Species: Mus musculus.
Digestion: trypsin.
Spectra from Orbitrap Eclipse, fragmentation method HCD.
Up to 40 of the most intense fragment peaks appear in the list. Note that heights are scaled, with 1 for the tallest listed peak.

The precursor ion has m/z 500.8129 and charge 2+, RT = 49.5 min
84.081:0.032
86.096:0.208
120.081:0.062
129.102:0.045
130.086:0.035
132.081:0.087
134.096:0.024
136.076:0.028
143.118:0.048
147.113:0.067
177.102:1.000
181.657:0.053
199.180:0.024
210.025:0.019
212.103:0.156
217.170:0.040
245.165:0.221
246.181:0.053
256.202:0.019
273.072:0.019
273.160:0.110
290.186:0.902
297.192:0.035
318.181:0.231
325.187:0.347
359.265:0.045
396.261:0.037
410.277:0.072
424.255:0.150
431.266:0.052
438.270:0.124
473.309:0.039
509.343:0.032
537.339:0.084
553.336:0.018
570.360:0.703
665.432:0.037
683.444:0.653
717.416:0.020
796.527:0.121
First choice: (+57.02)-FIIPNIVK (prob. 85%)
Theoretical neutral mass: 999.6117 Da
Share of listed intensity explained: 83%
Bonds covered: 7 of 7
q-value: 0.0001
Order not fixed by the main ion series: none
Labelled peaks:
* 147.113 = y1
* 246.181 = y2
* 359.265 = y3
* 473.309 = y4
* 570.360 = y5
* 683.444 = y6
* 796.527 = y7
* 318.181 = b2
* 431.266 = b3
* 129.102 = y1-18
* 130.086 = y1-17
* 553.336 = y5-17
* 177.102 = a1
* 290.186 = a2
* 212.103 = internal PN
* 325.187 = internal IPN
* 424.255 = internal PNIV
* 438.270 = internal IIPN
* 84.081 = Imm-K-17
* 86.096 = Imm-L/I
* 120.081 = Imm-F